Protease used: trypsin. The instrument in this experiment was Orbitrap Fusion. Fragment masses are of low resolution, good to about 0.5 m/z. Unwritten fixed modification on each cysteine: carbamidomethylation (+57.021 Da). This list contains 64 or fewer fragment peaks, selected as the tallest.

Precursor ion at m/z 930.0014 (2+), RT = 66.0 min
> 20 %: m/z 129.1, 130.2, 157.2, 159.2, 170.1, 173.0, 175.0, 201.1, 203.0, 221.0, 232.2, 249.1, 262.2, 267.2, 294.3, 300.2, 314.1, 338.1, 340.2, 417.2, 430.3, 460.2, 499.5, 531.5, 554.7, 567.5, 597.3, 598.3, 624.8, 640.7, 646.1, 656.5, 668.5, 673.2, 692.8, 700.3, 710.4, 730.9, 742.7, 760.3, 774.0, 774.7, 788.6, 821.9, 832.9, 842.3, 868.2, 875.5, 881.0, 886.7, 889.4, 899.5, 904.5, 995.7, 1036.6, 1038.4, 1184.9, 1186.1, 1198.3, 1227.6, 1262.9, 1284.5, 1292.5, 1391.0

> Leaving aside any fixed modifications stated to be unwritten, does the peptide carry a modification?
No modifications to list.

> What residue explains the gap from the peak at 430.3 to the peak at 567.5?
The two peaks differ by 137.2; this matches histidine (H), residue mass 137.1.

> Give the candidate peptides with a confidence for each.
1. EHAMGAILSGIVLHGPTR (0.99)

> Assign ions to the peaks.
y1+ (175.0), y4+ (430.3), y5+ (567.5), y10+ (1036.6), y12+ (1262.9), y14+ (1391.0), b2+ (267.2), b3+ (338.1), b6+ (597.3), b7+ (710.4), y1-H2O+ (157.2), b2-H2O+ (249.1)